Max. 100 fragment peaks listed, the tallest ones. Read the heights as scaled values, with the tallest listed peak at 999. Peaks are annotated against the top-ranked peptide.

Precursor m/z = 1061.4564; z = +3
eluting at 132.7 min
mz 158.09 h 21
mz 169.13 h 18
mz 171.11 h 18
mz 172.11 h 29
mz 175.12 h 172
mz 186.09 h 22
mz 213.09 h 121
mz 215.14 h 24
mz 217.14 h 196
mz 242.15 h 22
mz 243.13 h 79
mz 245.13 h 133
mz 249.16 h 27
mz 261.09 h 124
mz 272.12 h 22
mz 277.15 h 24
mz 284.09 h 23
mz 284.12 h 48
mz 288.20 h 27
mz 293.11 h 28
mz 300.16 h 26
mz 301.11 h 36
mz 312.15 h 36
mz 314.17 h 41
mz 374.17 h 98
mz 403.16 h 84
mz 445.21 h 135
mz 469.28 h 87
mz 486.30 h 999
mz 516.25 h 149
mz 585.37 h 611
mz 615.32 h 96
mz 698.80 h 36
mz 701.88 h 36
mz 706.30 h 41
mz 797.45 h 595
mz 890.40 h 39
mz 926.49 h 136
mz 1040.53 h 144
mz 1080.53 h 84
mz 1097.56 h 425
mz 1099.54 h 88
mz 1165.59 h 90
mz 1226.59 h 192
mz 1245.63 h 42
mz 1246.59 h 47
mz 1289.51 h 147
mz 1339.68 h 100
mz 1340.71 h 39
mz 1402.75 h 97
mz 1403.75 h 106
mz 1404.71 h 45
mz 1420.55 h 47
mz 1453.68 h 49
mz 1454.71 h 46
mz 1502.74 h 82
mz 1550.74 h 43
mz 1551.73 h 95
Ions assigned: {"y1 +R": 175.12, "y2 +L": 288.20, "y4 +PT": 486.30, "y5 +V": 585.37, "y7 +PD": 797.45, "y8 +E": 926.49, "y9 +N": 1040.53, "y10 +G": 1097.56, "y11 +E": 1226.59, "y12 +L": 1339.68, "y13 +Y": 1502.74, "b2 +MI": 245.13, "b3 +E": 374.17, "b4 +A": 445.21, "b5 +A": 516.25, "b6 +V": 615.32, "b12": 1289.51, "b13 +M": 1420.55, "y1-NH3": 158.09, "y4-NH3": 469.28, "y10-NH3": 1080.53, "a2": 217.14, "internal AV": 171.11, "internal PD": 213.09, "internal TL": 215.14, "internal AAV": 242.15, "internal IE": 243.13, "internal YL-CO": 249.16, "internal ME": 261.09, "internal EAA": 272.12, "internal YL": 277.15, "internal EY": 293.11, "internal AVE": 300.16, "internal EGN": 301.11, "internal PDV": 312.15, "internal IEA": 314.17}
Leading candidate: MIEAAVEEDDDAMMEYLEGNEPDVPTLR - 0.90
Modifications: none
Formula: C133H208N32O52S3
Precursor error: -9.5 ppm
Share of listed intensity explained: 82%
Source protein: Elongation factor G (fusA, Q5LMR4)
Protein positions: 226-253
Taxon: Ruegeria pomeroyi
Precursor neutral mass: 3181.347 Da

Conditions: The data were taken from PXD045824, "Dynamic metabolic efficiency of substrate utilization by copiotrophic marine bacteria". Species listed for the study: Alteromonas macleodii and Ruegeria pomeroyi DSS-3. The peptides result from digestion with trypsin. The instrument in this experiment was Orbitrap Fusion.